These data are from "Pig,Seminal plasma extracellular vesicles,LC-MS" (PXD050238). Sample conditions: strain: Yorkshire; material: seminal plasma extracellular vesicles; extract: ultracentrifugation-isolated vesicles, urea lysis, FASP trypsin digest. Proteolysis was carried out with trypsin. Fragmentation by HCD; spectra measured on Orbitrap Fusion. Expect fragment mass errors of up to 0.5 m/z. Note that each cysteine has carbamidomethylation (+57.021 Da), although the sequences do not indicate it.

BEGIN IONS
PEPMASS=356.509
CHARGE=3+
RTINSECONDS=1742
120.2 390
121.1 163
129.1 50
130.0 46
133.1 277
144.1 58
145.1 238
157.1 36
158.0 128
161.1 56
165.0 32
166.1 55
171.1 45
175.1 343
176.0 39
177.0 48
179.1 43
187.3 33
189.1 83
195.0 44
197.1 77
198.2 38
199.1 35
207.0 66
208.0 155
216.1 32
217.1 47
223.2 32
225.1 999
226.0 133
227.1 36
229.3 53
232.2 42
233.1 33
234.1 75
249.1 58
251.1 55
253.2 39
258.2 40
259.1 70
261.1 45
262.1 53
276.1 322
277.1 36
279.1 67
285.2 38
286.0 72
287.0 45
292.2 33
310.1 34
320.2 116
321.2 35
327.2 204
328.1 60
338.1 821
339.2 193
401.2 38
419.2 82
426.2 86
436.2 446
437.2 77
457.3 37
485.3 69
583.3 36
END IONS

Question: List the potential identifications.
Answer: SHLFFCTR, 0.99

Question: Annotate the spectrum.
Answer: 225.1 is b2; 338.1 is b3; 436.2 is y3; 120.2 is immonium F; 175.1 is y1; 276.1 is y2; 208.0 is b2-NH3; 158.0 is y1-NH3; 320.2 is b3-H2O; 419.2 is y3-NH3; 437.2 is y3 iso1; 197.1 is a2; 485.3 is b4; 207.0 is b2-H2O; 258.2 is y2-H2O; 583.3 is y4

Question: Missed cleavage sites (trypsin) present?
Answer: No, none.